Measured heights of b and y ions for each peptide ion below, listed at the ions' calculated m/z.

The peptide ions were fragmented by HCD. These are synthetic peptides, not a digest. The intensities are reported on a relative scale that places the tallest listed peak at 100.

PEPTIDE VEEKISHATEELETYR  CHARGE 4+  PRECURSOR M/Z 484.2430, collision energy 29
175.119 20 y1
220.119 5 y3(2+)
229.118 19 b2
338.182 21 y2
341.182 2 y5(2+)
358.161 3 b3
375.524 1 b10(3+)
412.219 3 b7(2+)
418.538 3 b11(3+)
439.230 79 y3
447.738 4 b8(2+)
486.256 3 b4
498.261 8 b9(2+)
499.247 4 b13(3+)
532.930 2 b14(3+)
562.783 37 b10(2+)
568.273 63 y4
569.285 15 y14(3+)
599.340 4 b5
627.304 100 b11(2+)
681.357 8 y5
683.846 17 b12(2+)
686.372 2 b6
748.367 5 b13(2+)
823.431 3 b7
894.468 4 b8
995.516 2 b9
1253.601 2 b11

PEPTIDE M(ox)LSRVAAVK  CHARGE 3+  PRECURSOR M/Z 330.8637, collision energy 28
147.113 100 y1
246.181 14 y2
317.218 19 y3
365.732 74 y7(2+)
388.255 11 y4
422.274 23 y8(2+)

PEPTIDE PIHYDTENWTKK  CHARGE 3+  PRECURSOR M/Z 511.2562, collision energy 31
147.113 21 y1
211.144 16 b2
275.208 16 y2
281.671 5 y4(2+)
313.650 40 b5(2+)
338.692 15 y5(2+)
348.203 25 b3
364.174 12 b6(2+)
376.255 27 y3
403.214 2 y6(2+)
428.695 6 b7(2+)
453.738 20 y7(2+)
485.717 5 b8(2+)
511.251 57 y8(2+)
562.335 29 y4
592.783 17 y9(2+)
626.293 25 b5
661.312 100 y10(2+)
676.378 41 y5
693.328 2 b11(2+)
717.854 15 y11(2+)
727.341 15 b6
805.420 11 y6
856.384 15 b7
906.468 12 y7
970.427 10 b8
1021.495 15 y8
1156.506 1 b9
1184.558 16 y9

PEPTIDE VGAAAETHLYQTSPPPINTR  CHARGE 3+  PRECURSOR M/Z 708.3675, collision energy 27
157.097 13 b2
175.119 3 y1
228.134 15 b3
276.167 1 y2
299.171 8 b4
300.677 3 y5(2+)
349.203 26 y6(2+)
370.208 3 b5
390.210 2 y3
397.730 100 y7(2+)
441.246 3 y8(2+)
499.251 2 b6
503.294 3 y4
507.256 3 b10(2+)
571.285 13 b11(2+)
600.346 17 y5
621.809 7 b12(2+)
665.325 4 b13(2+)
697.399 41 y6
737.358 3 b8
762.378 2 b15(2+)
794.452 89 y7
812.926 2 y14(2+)
850.442 8 b9
877.447 4 y15(2+)
881.484 12 y8
912.966 7 y16(2+)
948.484 7 y17(2+)
982.532 9 y9
984.003 4 y18(2+)
1012.513 8 y19(2+)
1013.505 15 b10
1110.590 2 y10
1141.564 6 b11
1242.611 2 b12
1273.654 3 y11
1329.643 8 b13

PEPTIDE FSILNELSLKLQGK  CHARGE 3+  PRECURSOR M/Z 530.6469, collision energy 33
147.113 18 y1
204.134 24 y2
235.108 41 b2
332.193 16 y3
348.192 15 b3
445.277 12 y4
508.311 14 y9(2+)
565.332 68 y10(2+)
573.372 14 y5
621.874 100 y11(2+)
678.417 58 y12(2+)
686.456 15 y6
721.932 41 y13(2+)
773.488 49 y7
886.572 37 y8
1015.615 19 y9
1129.658 21 y10

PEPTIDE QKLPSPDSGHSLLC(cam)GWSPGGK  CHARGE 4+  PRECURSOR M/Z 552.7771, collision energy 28
147.113 5 y1
179.608 13 y4(2+)
204.134 6 y2
223.124 8 y5(2+)
257.161 5 b2
261.156 21 y3
277.668 7 b5(2+)
316.164 6 y6(2+)
358.208 96 y4
370.245 24 b3
378.856 4 b11(3+)
416.551 7 b12(3+)
424.690 28 y8(2+)
427.224 9 b8(2+)
445.241 100 y5
454.245 8 b13(3+)
481.232 7 y9(2+)
524.265 7 b10(2+)
554.330 14 b5
567.781 8 b11(2+)
613.621 5 y18(3+)
624.323 30 b12(2+)
631.320 34 y6
651.316 12 y19(3+)
678.330 6 y13(2+)
680.865 49 b13(2+)
688.341 92 y7
721.846 12 y14(2+)
760.880 9 b14(2+)
779.359 15 y15(2+)
789.391 30 b15(2+)
827.886 25 y16(2+)
848.372 41 y8
871.402 4 y17(2+)
882.430 8 b16(2+)
919.928 8 y18(2+)
961.456 10 y9

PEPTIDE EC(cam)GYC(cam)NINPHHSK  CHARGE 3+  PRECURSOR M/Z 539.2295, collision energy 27
147.113 4 y1
234.145 4 y2
290.081 4 b2
303.161 10 y5(2+)
360.183 10 y6(2+)
371.204 7 y3
416.725 3 y7(2+)
473.746 13 y8(2+)
508.263 4 y4
553.762 67 y9(2+)
605.315 32 y5
635.293 18 y10(2+)
663.804 100 y11(2+)
719.358 16 y6
743.819 4 y12(2+)
946.485 7 y8

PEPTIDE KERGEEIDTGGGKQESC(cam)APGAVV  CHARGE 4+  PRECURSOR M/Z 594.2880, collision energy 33
118.086 100 y1
217.155 37 y2
258.145 5 b2
365.180 6 b6(2+)
414.246 2 b3
421.722 14 b7(2+)
442.266 5 y5
479.235 30 b8(2+)
529.759 18 b9(2+)
538.929 4 b15(3+)
558.270 11 b10(2+)
567.939 4 b16(3+)
573.285 4 y11(2+)
586.781 8 b11(2+)
615.291 19 b12(2+)
621.283 13 b17(3+)
630.306 3 y13(2+)
644.962 25 b18(3+)
677.313 5 b19(3+)
679.339 7 b13(2+)
696.320 22 b20(3+)
719.999 6 b21(3+)
729.353 7 b6
743.368 4 b14(2+)
807.890 7 b15(2+)
842.437 9 b7
851.406 7 b16(2+)
931.421 12 b17(2+)
957.464 13 b8
966.939 57 b18(2+)
980.949 2 y20(2+)
1043.977 14 b20(2+)
1079.495 13 b21(2+)
1115.533 3 b10
1229.576 2 b12